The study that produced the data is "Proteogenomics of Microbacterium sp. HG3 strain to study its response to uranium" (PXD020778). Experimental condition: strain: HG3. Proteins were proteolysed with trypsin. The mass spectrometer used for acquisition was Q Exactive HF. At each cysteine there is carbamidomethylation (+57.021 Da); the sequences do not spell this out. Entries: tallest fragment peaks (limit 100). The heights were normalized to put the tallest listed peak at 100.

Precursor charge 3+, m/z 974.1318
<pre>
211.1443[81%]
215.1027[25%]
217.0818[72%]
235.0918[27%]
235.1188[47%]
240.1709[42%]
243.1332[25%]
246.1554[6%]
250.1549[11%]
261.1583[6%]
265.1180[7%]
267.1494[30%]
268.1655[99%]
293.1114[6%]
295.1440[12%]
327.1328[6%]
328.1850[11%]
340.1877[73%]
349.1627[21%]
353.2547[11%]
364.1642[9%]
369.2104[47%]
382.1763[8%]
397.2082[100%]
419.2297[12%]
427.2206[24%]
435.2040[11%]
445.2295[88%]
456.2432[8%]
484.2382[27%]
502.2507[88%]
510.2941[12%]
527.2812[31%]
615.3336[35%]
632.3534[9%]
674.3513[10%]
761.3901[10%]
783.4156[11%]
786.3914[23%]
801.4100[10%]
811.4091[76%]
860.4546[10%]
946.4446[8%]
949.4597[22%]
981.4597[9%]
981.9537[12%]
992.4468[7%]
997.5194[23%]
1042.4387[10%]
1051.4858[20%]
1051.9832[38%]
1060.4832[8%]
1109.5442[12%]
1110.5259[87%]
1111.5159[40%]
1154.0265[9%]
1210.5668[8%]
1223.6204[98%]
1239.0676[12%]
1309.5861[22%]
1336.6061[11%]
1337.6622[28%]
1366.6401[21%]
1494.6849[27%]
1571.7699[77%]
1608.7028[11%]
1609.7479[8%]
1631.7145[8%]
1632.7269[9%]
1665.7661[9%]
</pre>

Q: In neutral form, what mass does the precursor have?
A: It comes to 2919.374 Da, via (m/z − 1.00728) × 3.

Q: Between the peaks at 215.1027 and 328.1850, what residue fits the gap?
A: Gap of 113.0823 observed, consistent with residue mass 113.0841 for leucine or isoleucine (L/I).

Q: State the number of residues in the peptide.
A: Length: 29 residues.

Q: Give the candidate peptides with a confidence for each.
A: DVLAGAFHPSDPESAHSTAASAWLGPLES
Estimated probability: 99%
Close rivals: none in contention

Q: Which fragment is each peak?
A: 397.2082 -> b8-H2O++ | 268.1655 -> LGP internal | 502.2507 -> y5 | 445.2295 -> y4 | 1110.5259 -> b11 | 211.1443 -> PL internal | 811.4091 -> b8 | 340.1877 -> PLE internal | 217.0818 -> y2-H2O | 235.1188 -> HP internal | 1051.9832 -> b22-H2O++ 13C | 615.3336 -> y6 | 527.2812 -> b6 | 484.2382 -> y5-H2O | 235.0918 -> y2 | 1494.6849 -> b15 | 215.1027 -> b2 | 243.1332 -> LE internal | 427.2206 -> y4-H2O | 1051.4858 -> b22-H2O++ | 981.9537 -> b20++ 13C | 783.4156 -> a8 | 328.1850 -> b3 | 1336.6061 -> b13 | 674.3513 -> b7 | 801.4100 -> y7 | 981.4597 -> b20++ | 1060.4832 -> b22++ | 456.2432 -> b5